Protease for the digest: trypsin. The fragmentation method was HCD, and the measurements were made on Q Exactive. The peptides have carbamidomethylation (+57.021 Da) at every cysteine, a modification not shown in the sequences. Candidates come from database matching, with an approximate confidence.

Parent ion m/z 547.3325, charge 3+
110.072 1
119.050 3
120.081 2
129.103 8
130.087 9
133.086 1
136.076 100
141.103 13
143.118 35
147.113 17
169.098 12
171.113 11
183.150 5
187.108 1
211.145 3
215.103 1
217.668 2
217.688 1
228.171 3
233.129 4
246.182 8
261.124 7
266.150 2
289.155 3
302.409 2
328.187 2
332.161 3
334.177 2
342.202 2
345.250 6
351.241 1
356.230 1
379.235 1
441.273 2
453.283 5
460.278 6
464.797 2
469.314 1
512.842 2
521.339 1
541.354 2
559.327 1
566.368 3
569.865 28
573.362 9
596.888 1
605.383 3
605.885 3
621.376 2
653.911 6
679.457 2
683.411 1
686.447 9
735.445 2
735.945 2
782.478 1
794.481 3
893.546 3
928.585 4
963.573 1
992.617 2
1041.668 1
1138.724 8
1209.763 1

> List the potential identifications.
{"GLYPAPLK(+114.04)IIDVVK": 0.99}

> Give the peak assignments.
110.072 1 none
119.050 3 none
120.081 2 none
129.103 8 y1-H2O
130.087 9 y1-NH3
133.086 1 none
136.076 100 imm(Y)
141.103 13 PA-CO internal
143.118 35 a2
147.113 17 y1
169.098 12 PA internal
171.113 11 b2
183.150 5 PL-CO internal
187.108 1 DV-CO internal
211.145 3 PL internal
215.103 1 DV internal
217.668 2 none
217.688 1 none
228.171 3 y2-H2O
233.129 4 YP-CO internal
246.182 8 y2
261.124 7 YP internal
266.150 2 PAP internal
289.155 3 none
302.409 2 none
328.187 2 IDV internal
332.161 3 YPA internal
334.177 2 b3
342.202 2 IID internal
345.250 6 y3
351.241 1 none
356.230 1 LK(+114.04) internal
379.235 1 PAPL internal
441.273 2 IIDV internal
453.283 5 PLK(+114.04) internal
460.278 6 y4
464.797 2 y7^2
469.314 1 LK(+114.04)I internal
512.842 2 none
521.339 1 y8^2
541.354 2 none
559.327 1 none
566.368 3 PLK(+114.04)I internal
569.865 28 y9^2
573.362 9 y5
596.888 1 none
605.383 3 y10^2
605.885 3 y10^2 iso1
621.376 2 PAPLK(+114.04) internal
653.911 6 y11^2
679.457 2 PLK(+114.04)II internal
683.411 1 none
686.447 9 y6
735.445 2 y12^2
735.945 2 y12^2 iso1
782.478 1 none
794.481 3 PLK(+114.04)IID internal
893.546 3 none
928.585 4 y7
963.573 1 none
992.617 2 none
1041.668 1 y8
1138.724 8 y9
1209.763 1 y10